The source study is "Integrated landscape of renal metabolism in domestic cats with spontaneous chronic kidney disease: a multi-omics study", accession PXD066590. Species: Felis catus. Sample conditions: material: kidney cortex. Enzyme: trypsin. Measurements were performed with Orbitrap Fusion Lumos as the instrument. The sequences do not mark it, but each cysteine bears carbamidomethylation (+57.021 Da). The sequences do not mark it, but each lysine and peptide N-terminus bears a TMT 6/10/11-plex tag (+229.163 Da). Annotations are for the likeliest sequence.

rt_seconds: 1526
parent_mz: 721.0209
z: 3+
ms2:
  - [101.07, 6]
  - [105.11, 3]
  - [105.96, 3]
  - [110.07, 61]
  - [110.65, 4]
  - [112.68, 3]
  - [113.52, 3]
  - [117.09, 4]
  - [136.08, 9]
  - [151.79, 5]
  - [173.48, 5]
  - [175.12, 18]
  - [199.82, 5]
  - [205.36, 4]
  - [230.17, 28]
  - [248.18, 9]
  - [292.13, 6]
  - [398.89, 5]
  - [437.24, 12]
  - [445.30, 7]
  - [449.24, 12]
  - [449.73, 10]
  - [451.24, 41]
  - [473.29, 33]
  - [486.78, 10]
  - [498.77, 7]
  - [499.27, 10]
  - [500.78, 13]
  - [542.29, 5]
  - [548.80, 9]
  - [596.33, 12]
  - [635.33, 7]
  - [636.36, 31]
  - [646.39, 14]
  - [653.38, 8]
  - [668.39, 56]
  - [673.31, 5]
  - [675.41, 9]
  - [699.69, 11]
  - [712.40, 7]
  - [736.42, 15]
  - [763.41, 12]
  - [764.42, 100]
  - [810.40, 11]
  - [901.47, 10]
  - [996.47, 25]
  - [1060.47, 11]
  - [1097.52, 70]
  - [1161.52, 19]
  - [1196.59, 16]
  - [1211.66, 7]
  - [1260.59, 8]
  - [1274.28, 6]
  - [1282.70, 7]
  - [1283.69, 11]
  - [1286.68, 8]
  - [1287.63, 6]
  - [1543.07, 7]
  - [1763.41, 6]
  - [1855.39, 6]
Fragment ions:
101.07 Imm-Q
110.07 Imm-H
136.08 Imm-Y
175.12 y1
230.17 intact tag
292.13 int(YQ)
445.30 a3
451.24 b6²⁺
473.29 b3
500.78 b7²⁺
542.29 b8-H2O²⁺
596.33 y6
635.33 b10-H2O²⁺
636.36 b4
699.69 parent-CH4SO³⁺
736.42 a5
764.42 b5
810.40 y8-CH4SO
901.47 b6
996.47 y10-CH4SO
1060.47 y10
1097.52 y11-CH4SO
1161.52 y11
1196.59 y12-CH4SO
1260.59 y12
Peptide call: SGVYQHVTGEM(ox)MGGHAVR
Reliability: tentative
Other candidates: SGVYQHVTGEMM(ox)GGHAVR (tentative)
The site of the modification is ambiguous.
Protein: Cathepsin B (CTSB, A0ABI7WT34)
Residues: 264-281
Taxon: Felis catus
Precursor neutral mass: 2160.041 Da